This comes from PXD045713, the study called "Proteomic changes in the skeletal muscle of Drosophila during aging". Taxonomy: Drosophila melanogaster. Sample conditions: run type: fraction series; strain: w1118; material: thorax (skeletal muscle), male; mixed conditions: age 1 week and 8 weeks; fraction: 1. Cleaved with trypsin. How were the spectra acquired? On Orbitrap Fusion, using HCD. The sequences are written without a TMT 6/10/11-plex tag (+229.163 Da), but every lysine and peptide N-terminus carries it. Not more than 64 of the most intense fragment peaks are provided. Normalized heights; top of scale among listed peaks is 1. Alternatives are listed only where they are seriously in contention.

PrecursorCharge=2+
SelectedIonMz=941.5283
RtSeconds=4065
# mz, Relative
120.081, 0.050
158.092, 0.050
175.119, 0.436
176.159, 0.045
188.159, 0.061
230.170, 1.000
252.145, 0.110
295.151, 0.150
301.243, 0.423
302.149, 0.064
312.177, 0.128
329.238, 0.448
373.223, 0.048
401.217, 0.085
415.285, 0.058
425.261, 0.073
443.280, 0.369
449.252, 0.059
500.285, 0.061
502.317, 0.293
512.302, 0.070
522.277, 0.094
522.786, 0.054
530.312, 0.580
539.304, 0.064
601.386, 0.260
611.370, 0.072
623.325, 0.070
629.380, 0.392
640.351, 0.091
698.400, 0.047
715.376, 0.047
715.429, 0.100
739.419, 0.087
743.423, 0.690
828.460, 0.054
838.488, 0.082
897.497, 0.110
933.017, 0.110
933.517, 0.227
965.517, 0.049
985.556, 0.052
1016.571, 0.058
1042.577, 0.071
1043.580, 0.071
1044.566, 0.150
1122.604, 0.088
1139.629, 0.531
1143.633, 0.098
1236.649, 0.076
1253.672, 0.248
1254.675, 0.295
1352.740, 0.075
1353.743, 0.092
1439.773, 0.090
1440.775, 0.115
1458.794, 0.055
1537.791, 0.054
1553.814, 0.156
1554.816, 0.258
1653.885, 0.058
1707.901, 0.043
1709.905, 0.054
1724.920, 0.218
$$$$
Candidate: VNSVNPGFVVTNIHR
Match confidence: 99%
Also possible: none found
Calculated monoisotopic mass: 1881.0424 Da | Error: -0.2 ppm | Matched intensity: 90% | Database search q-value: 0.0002 | Stretches of unproven order: none
Matched peaks: 120.081 (immonium F), 158.092 (y1-NH3), 175.119 (y1), 230.170 (tag ion), 295.151 (y2-NH3), 301.243 (a1), 302.149 (internal-PGF), 312.177 (y2), 329.238 (b1), 401.217 (internal-PGFV), 415.285 (a2), 425.261 (y3), 443.280 (b2), 500.285 (internal-PGFVV), 502.317 (a3), 512.302 (b3-H2O), 522.277 (y4-NH3), 530.312 (b3), 539.304 (y4), 601.386 (a4), 611.370 (b4-H2O), 623.325 (y5-NH3), 629.380 (b4), 640.351 (y5), 715.429 (a5), 739.419 (y6), 743.423 (b5), 838.488 (y7), 897.497 (b7), 933.017 (precursor-NH3++), 933.517 (precursor-NH3++ M+1), 985.556 (y8), 1016.571 (a8), 1042.577 (y9), 1043.580 (y9 M+1), 1044.566 (b8), 1122.604 (y10-NH3), 1139.629 (y10), 1143.633 (b9), 1236.649 (y11-NH3), 1253.672 (y11), 1254.675 (y11 M+1), 1352.740 (y12), 1353.743 (y12 M+1), 1439.773 (y13), 1440.775 (b12-NH3), 1553.814 (y14), 1554.816 (y14 M+1)